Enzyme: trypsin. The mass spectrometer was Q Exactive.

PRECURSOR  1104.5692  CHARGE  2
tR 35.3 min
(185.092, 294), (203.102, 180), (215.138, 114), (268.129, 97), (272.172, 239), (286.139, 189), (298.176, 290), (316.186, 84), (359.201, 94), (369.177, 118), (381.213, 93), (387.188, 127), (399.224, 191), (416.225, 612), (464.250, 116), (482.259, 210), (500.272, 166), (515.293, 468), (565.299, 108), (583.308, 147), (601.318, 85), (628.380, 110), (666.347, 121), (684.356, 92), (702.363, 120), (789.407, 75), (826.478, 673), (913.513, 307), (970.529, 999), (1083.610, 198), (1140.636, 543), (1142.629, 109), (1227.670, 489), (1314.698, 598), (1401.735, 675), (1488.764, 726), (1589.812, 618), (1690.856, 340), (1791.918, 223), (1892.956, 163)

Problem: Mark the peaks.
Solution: y2 272.172 | y3 359.201 | y4 416.225 | y5 515.293 | y6 628.380 | y8 826.478 | y9 913.513 | y10 970.529 | y11 1083.610 | y12 1140.636 | y13 1227.670 | y14 1314.698 | y15 1401.735 | y16 1488.764 | y17 1589.812 | y18 1690.856 | y19 1791.918 | y20 1892.956 | b2 203.102 | b3 316.186 | b2-H2O 185.092 | b3-H2O 298.176 | b4-H2O 399.224 | b5-H2O 500.272 | b6-H2O 601.318 | b7-H2O 702.363 | b8-H2O 789.407 | TI internal 215.138 | SPT-H2O internal 268.129 | SPT internal 286.139

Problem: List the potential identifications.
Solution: TTITTTTSSSSGLGSPTIVGSPR
Confidence in the match: firm, 99%
Other possibilities: none